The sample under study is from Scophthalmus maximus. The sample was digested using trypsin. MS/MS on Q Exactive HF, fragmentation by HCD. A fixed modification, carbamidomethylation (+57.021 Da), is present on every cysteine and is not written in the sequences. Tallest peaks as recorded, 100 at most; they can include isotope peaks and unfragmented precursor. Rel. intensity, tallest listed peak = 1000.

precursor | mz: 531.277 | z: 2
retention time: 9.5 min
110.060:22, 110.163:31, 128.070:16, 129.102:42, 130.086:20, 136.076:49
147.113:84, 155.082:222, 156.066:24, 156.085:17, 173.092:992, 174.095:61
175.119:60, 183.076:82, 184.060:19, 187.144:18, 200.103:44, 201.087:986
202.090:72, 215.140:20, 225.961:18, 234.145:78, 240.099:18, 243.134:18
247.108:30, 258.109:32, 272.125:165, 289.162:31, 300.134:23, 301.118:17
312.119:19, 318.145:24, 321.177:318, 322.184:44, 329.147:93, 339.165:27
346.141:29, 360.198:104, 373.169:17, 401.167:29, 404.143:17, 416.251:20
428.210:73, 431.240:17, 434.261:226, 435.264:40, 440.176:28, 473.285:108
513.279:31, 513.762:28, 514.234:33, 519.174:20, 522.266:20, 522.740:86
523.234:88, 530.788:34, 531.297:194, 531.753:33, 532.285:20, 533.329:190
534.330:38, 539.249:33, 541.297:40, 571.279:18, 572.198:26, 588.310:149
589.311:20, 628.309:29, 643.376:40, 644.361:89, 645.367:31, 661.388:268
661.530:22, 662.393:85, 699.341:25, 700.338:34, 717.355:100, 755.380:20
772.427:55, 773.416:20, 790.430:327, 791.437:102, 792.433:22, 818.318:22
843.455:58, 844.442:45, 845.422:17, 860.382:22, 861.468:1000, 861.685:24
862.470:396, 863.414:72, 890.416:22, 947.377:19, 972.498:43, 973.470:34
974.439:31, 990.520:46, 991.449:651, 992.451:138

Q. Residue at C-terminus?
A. K (lysine).

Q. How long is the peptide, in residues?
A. Its length is 10 residues.

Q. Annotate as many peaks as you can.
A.
  147.113 y(1)
  234.145 y(2)
  321.177 y(3)
  434.261 y(4)
  533.329 y(5)
  661.388 y(6)
  790.430 y(7)
  861.468 y(8)
  431.240 y(8)^2
  990.520 y(9)
  201.087 b(2)
  272.125 b(3)
  401.167 b(4)
  129.102 y(1)-H2O
  130.086 y(1)-NH3
  416.251 y(4)-H2O
  643.376 y(6)-H2O
  644.361 y(6)-NH3
  772.427 y(7)-H2O
  843.455 y(8)-H2O
  844.442 y(8)-NH3
  972.498 y(9)-H2O
  183.076 b(2)-H2O
  173.092 a(2)
  373.169 a(4)
  240.099 int(EQ-H2O)
  258.109 int(EQ)
  329.147 int(AEQ)
  174.095 a(2)+i
  202.090 b(2)+i
  435.264 y(4)+i
  534.330 y(5)+i
  645.367 y(6)-NH3+i
  662.393 y(6)+i
  791.437 y(7)+i
  792.433 y(7)+2i
  862.470 y(8)+i

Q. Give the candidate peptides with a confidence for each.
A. AEAEQVLSSK
ID confidence: 99%

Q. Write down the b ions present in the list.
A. b2, b3 and b4.

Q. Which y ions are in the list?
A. y1, y2, y3, y4, y5, y6, y7, y8 and y9.

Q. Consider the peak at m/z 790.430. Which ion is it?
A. What appears at m/z 790.430 is y(7), namely the last 7 residues (EQVLSSK), charge 1+.

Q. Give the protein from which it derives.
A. MICOS complex subunit MIC60 (F2P81_007542, A0A6A4T005), residues 921 to 930 (other genes whose proteins hold it: 1).